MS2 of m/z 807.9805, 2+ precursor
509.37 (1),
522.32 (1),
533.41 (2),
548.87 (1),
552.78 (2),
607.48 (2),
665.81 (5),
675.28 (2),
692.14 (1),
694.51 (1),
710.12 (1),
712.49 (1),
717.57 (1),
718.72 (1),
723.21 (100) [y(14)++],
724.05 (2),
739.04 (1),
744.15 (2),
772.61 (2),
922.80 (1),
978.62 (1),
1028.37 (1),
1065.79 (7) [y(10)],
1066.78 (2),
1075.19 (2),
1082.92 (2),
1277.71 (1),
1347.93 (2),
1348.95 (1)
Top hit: GLPPANPPIQVLSALK
Confidence: strong
Modified residues: none | Elemental formula: C75H127N19O20 | Calculated monoisotopic mass: 1613.9505 Da | Matched intensity: 71% | Residues whose order the peaks leave open: G1-L2, P3-N6, P7-K16

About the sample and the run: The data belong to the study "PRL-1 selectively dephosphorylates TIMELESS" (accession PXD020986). This one is from Drosophila melanogaster. The digest was prepared with trypsin. The fragmentation method was CID, and the measurements were made on LTQ Orbitrap Elite. Fragment masses are of low resolution, good to about 0.5 m/z.